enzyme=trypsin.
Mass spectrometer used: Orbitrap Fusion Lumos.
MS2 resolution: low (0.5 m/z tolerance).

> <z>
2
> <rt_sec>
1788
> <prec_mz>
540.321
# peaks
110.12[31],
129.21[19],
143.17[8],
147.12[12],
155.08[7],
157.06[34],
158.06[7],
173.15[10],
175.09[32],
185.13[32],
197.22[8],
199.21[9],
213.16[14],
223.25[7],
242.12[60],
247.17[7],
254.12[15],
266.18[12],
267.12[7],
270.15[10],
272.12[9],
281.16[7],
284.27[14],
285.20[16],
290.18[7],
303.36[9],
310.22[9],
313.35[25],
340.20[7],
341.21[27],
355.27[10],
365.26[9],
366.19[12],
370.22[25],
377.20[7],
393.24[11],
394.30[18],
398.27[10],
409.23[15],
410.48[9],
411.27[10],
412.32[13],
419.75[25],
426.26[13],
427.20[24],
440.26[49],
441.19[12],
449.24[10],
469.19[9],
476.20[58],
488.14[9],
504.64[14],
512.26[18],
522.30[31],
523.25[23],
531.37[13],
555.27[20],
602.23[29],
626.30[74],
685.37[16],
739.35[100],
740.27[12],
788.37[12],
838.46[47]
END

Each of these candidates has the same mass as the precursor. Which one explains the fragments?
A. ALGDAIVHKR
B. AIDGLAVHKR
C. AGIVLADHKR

AGIVLADHKR, choice C. Matching the b and y ions to the spectrum gives 8 for A, 5 for B and 15 for C.

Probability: 0.99
Fragment matches: y1 175.09; y3 440.26; y4 555.27; y5 626.30; y6 739.35; y6^2+ 370.22; y7 838.46; y7^2+ 419.75; y8^2+ 476.20; b3 242.12; b4 341.21; y1-H2O 157.06; y2-H2O 285.20; a5 426.26; precursor-H2O^2+ 531.37; imm H 110.12; y3 13C 441.19; y6 13C 740.27